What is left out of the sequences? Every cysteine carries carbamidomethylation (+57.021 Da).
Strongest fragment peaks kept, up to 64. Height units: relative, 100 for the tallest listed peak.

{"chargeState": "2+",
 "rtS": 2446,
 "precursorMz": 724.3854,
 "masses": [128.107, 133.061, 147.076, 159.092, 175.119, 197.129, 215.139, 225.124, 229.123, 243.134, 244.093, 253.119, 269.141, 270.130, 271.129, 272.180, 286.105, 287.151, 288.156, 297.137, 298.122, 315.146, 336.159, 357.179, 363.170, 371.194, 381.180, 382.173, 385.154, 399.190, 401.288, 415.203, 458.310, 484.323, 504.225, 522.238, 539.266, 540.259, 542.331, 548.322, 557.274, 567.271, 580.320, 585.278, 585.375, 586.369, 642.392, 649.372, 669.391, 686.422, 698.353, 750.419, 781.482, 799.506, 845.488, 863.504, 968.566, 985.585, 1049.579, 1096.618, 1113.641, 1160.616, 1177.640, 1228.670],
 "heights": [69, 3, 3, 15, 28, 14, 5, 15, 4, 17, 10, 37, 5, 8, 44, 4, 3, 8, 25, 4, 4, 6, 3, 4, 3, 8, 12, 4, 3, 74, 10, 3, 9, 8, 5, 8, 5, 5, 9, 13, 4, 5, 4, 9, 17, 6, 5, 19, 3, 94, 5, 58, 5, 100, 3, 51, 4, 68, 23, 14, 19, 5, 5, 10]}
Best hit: [+42.0106]-LDQWLTTM[+15.9949]LLR
Confidence: likely, 80%
Precursor neutral mass: 1446.756 Da
Explained peaks: 128.107 -> a1, 159.092 -> imm W, 175.119 -> y1, 197.129 -> internal-LT-H2O, 215.139 -> internal-LT, 243.134 -> a2, 244.093 -> internal-DQ, 253.119 -> b2-H2O, 271.129 -> b2, 287.151 -> internal-QW-CO, 315.146 -> internal-QW, 371.194 -> a3, 381.180 -> b3-H2O, 399.190 -> b3, 401.288 -> y3, 484.323 -> y4-CH4SO, 548.322 -> y4, 580.320 -> y9-H2O 2+, 585.375 -> y5-CH4SO, 649.372 -> y5, 686.422 -> y6-CH4SO, 698.353 -> b5, 750.419 -> y6, 799.506 -> y7-CH4SO, 845.488 -> y7-H2O, 863.504 -> y7, 985.585 -> y8-CH4SO, 1049.579 -> y8, 1113.641 -> y9-CH4SO, 1160.616 -> y9-NH3, 1177.640 -> y9, 1228.670 -> y10-CH4SO

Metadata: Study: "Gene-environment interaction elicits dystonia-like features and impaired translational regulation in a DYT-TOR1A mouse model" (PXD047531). Source organism: Mus musculus. Experimental condition: material: cerebral cortex; treatment: naive (no nerve injury); fraction: 5. The sample was digested using trypsin. The mass spectrometer used was Orbitrap Fusion, with HCD as the fragmentation method.